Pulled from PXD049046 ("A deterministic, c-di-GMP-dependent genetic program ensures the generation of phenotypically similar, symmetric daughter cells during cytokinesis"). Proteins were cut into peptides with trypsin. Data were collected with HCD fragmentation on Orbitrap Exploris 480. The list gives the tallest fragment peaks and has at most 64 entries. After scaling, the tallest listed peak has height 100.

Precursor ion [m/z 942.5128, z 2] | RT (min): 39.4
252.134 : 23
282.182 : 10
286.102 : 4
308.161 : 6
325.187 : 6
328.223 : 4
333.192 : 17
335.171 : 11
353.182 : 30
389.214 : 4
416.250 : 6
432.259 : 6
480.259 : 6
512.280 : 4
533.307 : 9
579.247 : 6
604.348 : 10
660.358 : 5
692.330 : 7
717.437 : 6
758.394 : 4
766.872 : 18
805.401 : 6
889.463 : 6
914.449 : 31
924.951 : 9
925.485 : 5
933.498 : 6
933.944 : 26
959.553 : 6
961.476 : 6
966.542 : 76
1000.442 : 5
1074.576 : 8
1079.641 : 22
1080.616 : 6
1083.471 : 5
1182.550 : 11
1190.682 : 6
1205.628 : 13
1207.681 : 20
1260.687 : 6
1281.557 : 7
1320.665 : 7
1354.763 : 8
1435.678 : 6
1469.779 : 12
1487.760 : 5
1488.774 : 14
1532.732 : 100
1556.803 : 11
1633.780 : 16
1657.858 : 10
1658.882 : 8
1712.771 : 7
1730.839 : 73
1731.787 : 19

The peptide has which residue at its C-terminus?
It is arginine (R).

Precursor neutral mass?
Evaluating 2 × (m/z − 1.00728) gives 1883.011 Da.

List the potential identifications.
1. LLTSDFQLPLYLYAAR - very high

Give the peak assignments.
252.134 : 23 unassigned
282.182 : 10 unassigned
286.102 : 4 unassigned
308.161 : 6 unassigned
325.187 : 6 unassigned
328.223 : 4 b3
333.192 : 17 unassigned
335.171 : 11 unassigned
353.182 : 30 unassigned
389.214 : 4 unassigned
416.250 : 6 unassigned
432.259 : 6 unassigned
480.259 : 6 y4
512.280 : 4 b5-H2O
533.307 : 9 unassigned
579.247 : 6 unassigned
604.348 : 10 y10²⁺
660.358 : 5 unassigned
692.330 : 7 unassigned
717.437 : 6 unassigned
758.394 : 4 unassigned
766.872 : 18 unassigned
805.401 : 6 b7
889.463 : 6 unassigned
914.449 : 31 unassigned
924.951 : 9 unassigned
925.485 : 5 unassigned
933.498 : 6 parent-H2O²⁺
933.944 : 26 unassigned
959.553 : 6 unassigned
961.476 : 6 unassigned
966.542 : 76 y8
1000.442 : 5 unassigned
1074.576 : 8 unassigned
1079.641 : 22 y9
1080.616 : 6 unassigned
1083.471 : 5 unassigned
1182.550 : 11 unassigned
1190.682 : 6 unassigned
1205.628 : 13 unassigned
1207.681 : 20 y10
1260.687 : 6 unassigned
1281.557 : 7 unassigned
1320.665 : 7 unassigned
1354.763 : 8 y11
1435.678 : 6 unassigned
1469.779 : 12 y12
1487.760 : 5 unassigned
1488.774 : 14 unassigned
1532.732 : 100 unassigned
1556.803 : 11 y13
1633.780 : 16 unassigned
1657.858 : 10 y14
1658.882 : 8 unassigned
1712.771 : 7 unassigned
1730.839 : 73 unassigned
1731.787 : 19 unassigned
Probably mixed in: GPPTPDDMDELLATVWK (2+, m/z 942.95): 252.134 [b3], 333.192 [y2], 353.182 [b4], 432.259 [y3], 533.307 [y4], 959.553 [y8], 1205.628 [y10], 1435.678 [y12], 1532.732 [y13], 1633.780 [y14], 1730.839 [y15]